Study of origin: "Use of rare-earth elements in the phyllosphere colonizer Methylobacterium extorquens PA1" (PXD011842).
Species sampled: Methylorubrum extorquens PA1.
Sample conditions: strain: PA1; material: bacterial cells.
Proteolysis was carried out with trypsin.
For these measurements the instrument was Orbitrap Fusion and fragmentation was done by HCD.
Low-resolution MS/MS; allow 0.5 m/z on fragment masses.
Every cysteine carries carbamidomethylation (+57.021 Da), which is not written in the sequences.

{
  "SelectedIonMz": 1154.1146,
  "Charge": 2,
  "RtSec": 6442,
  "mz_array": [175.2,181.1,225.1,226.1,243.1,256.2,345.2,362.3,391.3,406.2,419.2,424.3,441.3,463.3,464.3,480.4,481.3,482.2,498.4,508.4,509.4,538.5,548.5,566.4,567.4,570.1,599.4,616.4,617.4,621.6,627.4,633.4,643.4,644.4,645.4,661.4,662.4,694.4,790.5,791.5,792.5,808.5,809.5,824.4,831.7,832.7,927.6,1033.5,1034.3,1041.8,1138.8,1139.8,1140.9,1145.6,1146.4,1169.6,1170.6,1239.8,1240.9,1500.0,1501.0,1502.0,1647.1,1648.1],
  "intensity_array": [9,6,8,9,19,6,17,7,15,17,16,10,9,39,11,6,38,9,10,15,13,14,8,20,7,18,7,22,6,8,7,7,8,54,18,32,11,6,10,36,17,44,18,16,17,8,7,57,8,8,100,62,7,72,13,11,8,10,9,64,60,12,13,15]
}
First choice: QNPTGYFPYTPPLPLLYGLR (confidence 99%)
Calculated monoisotopic mass: 2306.2099 Da; Precursor error: +2.0 ppm; Share of listed intensity explained: 78%; Cleavages seen: 13 of 19; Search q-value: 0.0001; Measured neutral mass: 2306.215 Da
Labelled peaks: 175.2 y(1); 225.1 b(2)-18; 226.1 b(2)-17; 243.1 b(2); 345.2 y(3); 424.3 b(4)-17; 441.3 b(4); 480.4 b(5)-18; 481.3 b(5)-17; 482.2 b(5)-17 iso1; 498.4 b(5); 508.4 y(4); 570.1 y(10)^2+; 621.6 y(5); 633.4 a(6); 643.4 b(6)-18; 644.4 b(6)-17; 645.4 b(6)-17 iso1; 661.4 b(6); 662.4 b(6) iso1; 790.5 b(7)-18; 791.5 b(7)-17; 792.5 b(7)-17 iso1; 808.5 b(7); 809.5 b(7) iso1; 824.4 y(14)^2+; 831.7 y(7); 832.7 y(7) iso1; 927.6 y(8)-17; 1033.5 y(18)^2+; 1041.8 y(9); 1138.8 y(10); 1139.8 y(10) iso1; 1145.6 parent-18^2+; 1169.6 b(10); 1170.6 b(10) iso1; 1239.8 y(11); 1240.9 y(11) iso1; 1500.0 y(13); 1501.0 y(13) iso1; 1647.1 y(14); 1648.1 y(14) iso1